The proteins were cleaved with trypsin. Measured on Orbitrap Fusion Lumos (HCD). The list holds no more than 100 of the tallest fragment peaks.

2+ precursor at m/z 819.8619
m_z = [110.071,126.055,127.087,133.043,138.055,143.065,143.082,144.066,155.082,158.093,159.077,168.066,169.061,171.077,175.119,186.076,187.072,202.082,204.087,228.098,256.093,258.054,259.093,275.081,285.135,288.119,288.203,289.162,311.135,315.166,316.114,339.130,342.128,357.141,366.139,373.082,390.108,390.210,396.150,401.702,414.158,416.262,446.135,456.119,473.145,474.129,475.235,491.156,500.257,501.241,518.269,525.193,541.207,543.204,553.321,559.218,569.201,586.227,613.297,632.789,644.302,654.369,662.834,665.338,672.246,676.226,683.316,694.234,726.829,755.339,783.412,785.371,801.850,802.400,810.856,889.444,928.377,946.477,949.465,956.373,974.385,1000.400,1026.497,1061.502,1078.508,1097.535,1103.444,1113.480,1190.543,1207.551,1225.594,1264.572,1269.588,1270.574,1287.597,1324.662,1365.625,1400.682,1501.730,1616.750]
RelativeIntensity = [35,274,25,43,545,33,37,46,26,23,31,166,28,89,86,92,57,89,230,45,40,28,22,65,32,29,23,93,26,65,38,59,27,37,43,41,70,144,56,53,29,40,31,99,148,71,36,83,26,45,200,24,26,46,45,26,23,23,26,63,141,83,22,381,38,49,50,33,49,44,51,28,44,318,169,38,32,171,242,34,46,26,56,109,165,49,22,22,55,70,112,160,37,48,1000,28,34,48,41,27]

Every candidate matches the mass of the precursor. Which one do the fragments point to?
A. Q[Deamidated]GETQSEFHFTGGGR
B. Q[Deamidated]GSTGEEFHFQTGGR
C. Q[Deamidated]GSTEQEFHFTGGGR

B fits best. How many b and y ions match? 6 for A, 19 for B and 9 for C.

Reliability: 99%
Assignments:
ion	m/z
H immonium	110.071
y1-NH3	158.093
a2	159.077
b2-H2O	169.061
y1	175.119
b2	187.072
b3-H2O	256.093
int TGE	288.119
y3	289.162
int GEE	316.114
b4-H2O	357.141
y4	390.210
y7(2+)	401.702
b5-H2O	414.158
y8(2+)	475.235
y5-H2O	500.257
y5-NH3	501.241
y5	518.269
b6-H2O	543.204
y11(2+)	632.789
y6	665.338
b7-H2O	672.246
y12(2+)	683.316
y13(2+)	726.829
y14(2+)	755.339
y7-NH3	785.371
y7	802.400
precursor-H2O(2+)	810.856
y8	949.465
b9-H2O	956.373
b9	974.385
y9	1078.508
b10-H2O	1103.444
y10	1207.551
y11	1264.572
y12	1365.625